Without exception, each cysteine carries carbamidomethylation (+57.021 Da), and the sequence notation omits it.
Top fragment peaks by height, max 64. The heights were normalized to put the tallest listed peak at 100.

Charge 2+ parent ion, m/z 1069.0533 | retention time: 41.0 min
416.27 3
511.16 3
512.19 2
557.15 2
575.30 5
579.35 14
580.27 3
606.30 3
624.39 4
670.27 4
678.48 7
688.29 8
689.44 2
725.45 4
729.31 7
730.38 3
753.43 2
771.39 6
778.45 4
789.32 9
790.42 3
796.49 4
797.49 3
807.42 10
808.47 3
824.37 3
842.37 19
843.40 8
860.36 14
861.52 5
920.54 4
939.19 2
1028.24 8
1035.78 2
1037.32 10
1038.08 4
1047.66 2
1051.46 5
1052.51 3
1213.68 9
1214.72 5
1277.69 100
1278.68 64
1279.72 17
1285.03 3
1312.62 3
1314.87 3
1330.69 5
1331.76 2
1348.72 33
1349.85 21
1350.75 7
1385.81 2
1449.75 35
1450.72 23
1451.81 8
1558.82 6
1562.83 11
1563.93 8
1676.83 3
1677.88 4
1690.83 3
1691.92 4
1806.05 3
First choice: M[Oxidation]LADGALTAPM[Oxidation]LLEVYLQR (very high, 99%)
PTMs: oxidation on M1 and oxidation on M11
Intensity explained: 74%
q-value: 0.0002
From protein: Putative amidase AmiB2 (amiB2, P9WQ97)
Protein positions: 17-35
Precursor neutral mass: 2136.092 Da
Order taken from the database: M1-L2, G5-A6, P10-L12, L17-R19
Interpreted peaks:
y3 416.27
b6-H2O 557.15
b6 575.30
y4 579.35
y4+i 580.27
b7-H2O 670.27
y5 678.48
b7 688.29
b7+i 689.44
y12^2 725.45
b8-H2O 771.39
b8 789.32
y6 807.42
y6+i 808.47
b9-H2O 842.37
b9 860.36
b9+i 861.52
y7 920.54
y17^2 939.19
y10 1277.69
y10+i 1278.68
b13-H2O 1312.62
y11 1348.72
y11+i 1349.85
y12 1449.75
y12+i 1450.72
b15 1558.82
y13 1562.83
y13+i 1563.93
y15 1690.83
y16 1806.05

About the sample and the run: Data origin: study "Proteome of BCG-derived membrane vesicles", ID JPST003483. Species of origin: Mycobacterium tuberculosis variant bovis BCG. Sample details: strain: BCG; material: membrane vesicles; extract: SDS-PAGE in-gel tryptic digest. The enzyme used for digestion was trypsin. Source instrument: LTQ Orbitrap Velos Pro. Fragment m/z values are accurate only to about 0.5.